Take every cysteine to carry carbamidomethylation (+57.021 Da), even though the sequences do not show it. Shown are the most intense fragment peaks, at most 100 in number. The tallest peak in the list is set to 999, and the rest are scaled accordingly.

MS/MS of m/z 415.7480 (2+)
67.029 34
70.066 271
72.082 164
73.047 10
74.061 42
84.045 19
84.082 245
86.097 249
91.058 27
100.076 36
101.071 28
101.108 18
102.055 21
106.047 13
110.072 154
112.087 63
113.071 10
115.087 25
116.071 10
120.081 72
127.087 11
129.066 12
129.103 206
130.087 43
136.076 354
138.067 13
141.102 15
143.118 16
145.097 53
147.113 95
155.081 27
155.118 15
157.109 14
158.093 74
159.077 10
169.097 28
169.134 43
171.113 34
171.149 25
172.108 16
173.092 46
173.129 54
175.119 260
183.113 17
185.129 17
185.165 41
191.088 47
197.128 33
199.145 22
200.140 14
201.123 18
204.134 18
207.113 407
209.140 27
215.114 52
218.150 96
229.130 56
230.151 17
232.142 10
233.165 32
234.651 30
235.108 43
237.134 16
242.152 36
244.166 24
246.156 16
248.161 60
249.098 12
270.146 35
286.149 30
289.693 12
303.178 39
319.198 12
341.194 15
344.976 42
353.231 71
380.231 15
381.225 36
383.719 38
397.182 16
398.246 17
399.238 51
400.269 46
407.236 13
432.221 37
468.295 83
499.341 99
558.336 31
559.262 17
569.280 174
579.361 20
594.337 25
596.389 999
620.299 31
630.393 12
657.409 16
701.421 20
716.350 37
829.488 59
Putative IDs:
  AYPVRPK (confident)
Modifications: none
Molecular formula: C39H63N11O9
Bonds covered: 6 of 6
Protein: 1-acyl-sn-glycerol-3-phosphate acyltransferase (plsC5, A0ABY3ZAX2)
Taxon: Streptomyces rimosus
Precursor neutral mass: 829.481 Da
Stretches of unproven order: none
Matched peaks: 147.113 -> y1; 244.166 -> y2; 400.269 -> y3; 499.341 -> y4; 596.389 -> y5; 380.231 -> y6++; 235.108 -> b2; 129.103 -> y1-H2O; 130.087 -> y1-NH3; 579.361 -> y5-NH3; 207.113 -> a2; 407.236 -> prec-NH3++; 169.134 -> internal-PV-CO; 197.128 -> internal-PV; 353.231 -> internal-PVR; 70.066 -> Imm-P; 72.082 -> Imm-V; 84.082 -> Imm-K-NH3; 101.108 -> Imm-K; 112.087 -> Imm-R-NH3; 136.076 -> Imm-Y

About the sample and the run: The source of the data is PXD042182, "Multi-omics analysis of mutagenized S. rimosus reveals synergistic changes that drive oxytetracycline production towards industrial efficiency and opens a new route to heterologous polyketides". In terms of species, the sample is from Streptomyces rimosus subsp. rimosus. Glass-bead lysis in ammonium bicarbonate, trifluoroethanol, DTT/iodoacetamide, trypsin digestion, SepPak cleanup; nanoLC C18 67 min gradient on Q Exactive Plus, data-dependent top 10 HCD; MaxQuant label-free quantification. Recorded for this sample: material: cells. The proteins were cleaved with trypsin. Processing: isotope clusters collapsed and converted to charge 1; other peaks left as measured.